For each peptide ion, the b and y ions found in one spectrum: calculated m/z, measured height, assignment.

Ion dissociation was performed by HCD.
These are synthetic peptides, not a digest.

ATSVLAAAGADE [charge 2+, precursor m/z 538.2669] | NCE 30
148.060 / 100.0 = y1
263.087 / 96.0 = y2
928.473 / 35.0 = b11
742.409 / 33.0 = b9
614.351 / 30.0 = b7
813.446 / 26.0 = b10
334.124 / 24.0 = y3
462.183 / 18.0 = y5

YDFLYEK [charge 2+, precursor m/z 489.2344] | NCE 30
699.371 / 100.0 = y5
814.398 / 94.0 = y6
439.219 / 61.0 = y3
279.098 / 47.0 = b2
552.303 / 35.0 = y4
276.155 / 29.0 = y2
147.113 / 20.0 = y1
426.166 / 10.0 = b3
539.250 / 5.0 = b4
350.189 / 1.0 = y5++

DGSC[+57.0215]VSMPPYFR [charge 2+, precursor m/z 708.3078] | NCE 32
679.356 / 100.0 = y5
897.429 / 84.0 = y7
996.497 / 24.0 = y8
810.397 / 22.0 = y6
175.119 / 13.0 = y1
582.303 / 9.0 = y4
420.118 / 6.0 = b4
1156.528 / 5.0 = y9
173.056 / 4.0 = b2
322.187 / 3.0 = y2
519.187 / 2.0 = b5
485.251 / 1.0 = y3

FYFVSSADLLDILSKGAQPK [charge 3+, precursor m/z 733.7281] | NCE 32
311.139 / 100.0 = b2
821.954 / 63.0 = y16++
244.166 / 46.0 = y2
1056.605 / 39.0 = y10
458.207 / 34.0 = b3
871.488 / 30.0 = y17++
828.494 / 28.0 = y8
945.023 / 28.0 = y18++
715.410 / 27.0 = y7
1169.689 / 27.0 = y11
500.283 / 19.0 = y5
778.438 / 18.0 = y15++
941.578 / 17.0 = y9
699.404 / 13.0 = y13++
585.348 / 11.0 = y11++
641.890 / 11.0 = y12++
734.922 / 9.0 = y14++
147.113 / 8.0 = y1
628.378 / 8.0 = y6
1397.800 / 7.0 = y13
1282.773 / 6.0 = y12
1026.554 / 4.0 = y19++
1642.901 / 4.0 = y16
372.224 / 3.0 = y3
557.276 / 3.0 = b4
1468.837 / 3.0 = y14
850.451 / 2.0 = b15++
914.480 / 2.0 = b17++

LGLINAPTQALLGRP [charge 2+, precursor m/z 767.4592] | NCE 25
952.557 / 100.0 = y9
1137.637 / 50.0 = y11
284.197 / 44.0 = b3
582.361 / 27.0 = b6
1023.595 / 27.0 = y10
329.193 / 26.0 = y3
709.928 / 20.0 = b14++
397.281 / 17.0 = b4
442.277 / 15.0 = y4
625.864 / 11.0 = y12++
511.324 / 9.0 = b5
555.361 / 8.0 = y5
626.398 / 8.0 = y6
476.782 / 6.0 = y9++
1205.725 / 5.0 = b12
512.301 / 4.0 = y10++
1092.641 / 4.0 = b11
1250.722 / 4.0 = y12
272.172 / 3.0 = y2
569.322 / 3.0 = y11++
682.406 / 3.0 = y13++
754.457 / 3.0 = y7
855.505 / 3.0 = y8
908.520 / 3.0 = b9
171.113 / 2.0 = b2
710.917 / 2.0 = y14++
979.557 / 2.0 = b10

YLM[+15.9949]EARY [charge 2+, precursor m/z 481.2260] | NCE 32
685.297 / 100.0 = y5
538.262 / 46.0 = y4
409.219 / 33.0 = y3
798.381 / 25.0 = y6
277.155 / 16.0 = b2
399.694 / 13.0 = y6++
343.152 / 7.0 = y5++
338.182 / 4.0 = y2
424.190 / 4.0 = b3
182.081 / 1.0 = y1

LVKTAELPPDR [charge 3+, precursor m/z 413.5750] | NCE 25
484.251 / 100.0 = y4
242.629 / 78.0 = y4++
387.199 / 58.0 = y3
642.382 / 41.0 = b6
755.466 / 15.0 = b7
175.119 / 14.0 = y1
513.783 / 7.0 = y9++
213.160 / 5.0 = b2
597.336 / 5.0 = y5
321.695 / 4.0 = b6++
563.317 / 3.0 = y10++
290.146 / 2.0 = y2
299.171 / 2.0 = y5++
341.255 / 2.0 = b3
442.302 / 2.0 = b4
513.340 / 2.0 = b5
898.463 / 2.0 = y8
378.237 / 1.0 = b7++